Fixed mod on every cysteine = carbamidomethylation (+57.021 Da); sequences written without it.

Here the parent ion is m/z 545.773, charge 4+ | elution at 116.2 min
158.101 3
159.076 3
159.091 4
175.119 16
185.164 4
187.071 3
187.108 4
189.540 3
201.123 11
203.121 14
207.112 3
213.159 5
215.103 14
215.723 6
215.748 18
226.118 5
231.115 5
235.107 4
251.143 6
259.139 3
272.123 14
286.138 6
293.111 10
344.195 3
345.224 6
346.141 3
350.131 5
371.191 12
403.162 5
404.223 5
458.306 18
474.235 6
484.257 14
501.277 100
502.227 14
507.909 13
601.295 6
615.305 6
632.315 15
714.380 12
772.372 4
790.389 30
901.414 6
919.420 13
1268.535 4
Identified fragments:
159.076: GT internal
175.119: y1
185.164: VL-CO internal
187.071: DA internal
187.108: VD-CO internal
203.121: a2
207.112: AY-CO internal
213.159: VL internal
215.103: VD internal
226.118: PQ internal
231.115: b2
235.107: AY internal
251.143: y4++
259.139: y2-NH3
272.123: VDG internal
286.138: VDA internal
293.111: YE internal
346.141: b3
350.131: DAY internal
371.191: VDGV internal
403.162: b4
404.223: y3
474.235: a5
484.257: y4-NH3
501.277: y4
502.227: b5
601.295: b6
632.315: y5
714.380: b7
772.372: y7-H2O
790.389: y7
901.414: y8-H2O
919.420: y8
1268.535: y11
Likeliest peptide: MVDGVVLVVDAYEGTMPQTR - 99%
Mods: none
Elemental formula: C94H154N24O31S2
Calculated monoisotopic mass: 2179.0653 Da
Cleavages seen: 13 of 19
Source protein: Large ribosomal subunit assembly factor BipA (typA, A0AAX1JZJ9)
Location: 94-113
Order taken from the database: M1-V2, D10-Y12, G14-T15, Q18-T19

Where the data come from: Derived from Streptococcus mutans serotype C. The sample: material: cytoplasmic membrane; medium: Terleckyj defined medium; genotype: srtA deletion. Digestion of the proteins employed trypsin. Analysis was carried out on Q Exactive HF.